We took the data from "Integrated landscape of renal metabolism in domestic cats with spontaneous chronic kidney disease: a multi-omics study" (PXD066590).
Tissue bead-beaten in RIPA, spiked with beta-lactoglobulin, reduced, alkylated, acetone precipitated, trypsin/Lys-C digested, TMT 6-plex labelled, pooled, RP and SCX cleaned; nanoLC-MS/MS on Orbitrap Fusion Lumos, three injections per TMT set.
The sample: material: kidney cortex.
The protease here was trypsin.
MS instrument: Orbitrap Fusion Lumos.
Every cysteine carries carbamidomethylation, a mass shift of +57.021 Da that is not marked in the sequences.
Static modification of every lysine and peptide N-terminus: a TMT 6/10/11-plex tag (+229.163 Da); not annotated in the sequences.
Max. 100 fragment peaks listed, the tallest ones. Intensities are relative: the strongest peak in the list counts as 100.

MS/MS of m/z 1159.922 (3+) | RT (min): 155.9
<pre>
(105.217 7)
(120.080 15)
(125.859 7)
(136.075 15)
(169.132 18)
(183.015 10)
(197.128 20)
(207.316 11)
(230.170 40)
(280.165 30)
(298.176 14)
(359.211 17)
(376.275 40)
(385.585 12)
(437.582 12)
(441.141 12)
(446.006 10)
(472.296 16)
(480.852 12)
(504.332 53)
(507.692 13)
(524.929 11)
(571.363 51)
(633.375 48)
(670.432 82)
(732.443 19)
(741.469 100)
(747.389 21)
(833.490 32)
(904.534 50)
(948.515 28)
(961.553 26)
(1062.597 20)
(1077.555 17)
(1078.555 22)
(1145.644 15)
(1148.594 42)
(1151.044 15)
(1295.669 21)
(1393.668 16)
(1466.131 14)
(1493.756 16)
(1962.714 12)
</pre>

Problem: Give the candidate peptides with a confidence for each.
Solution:
1) ELVVAYGTTENSPVTFMNFAEDTVEQK: 99%

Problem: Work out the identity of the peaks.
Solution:
- 120.08: immonium F
- 136.08: immonium Y
- 169.13: int. PV-CO
- 197.13: int. PV
- 230.17: whole tag
- 280.17: int. PVT-H2O
- 298.18: int. PVT
- 359.21: b1
- 376.28: y1
- 472.30: b2
- 504.33: y2
- 571.36: b3
- 633.38: y3
- 670.43: b4
- 732.44: y4
- 741.47: b5
- 833.49: y5
- 904.53: b6
- 948.52: y6
- 961.55: b7
- 1062.60: b8
- 1077.56: y7
- 1078.56: y7 isotope
- 1145.64: b9-H2O
- 1148.59: y8
- 1295.67: y9
- 1493.76: b12

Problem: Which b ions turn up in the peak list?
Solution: b1, b2, b3, b4, b5, b6, b7, b8 and b12.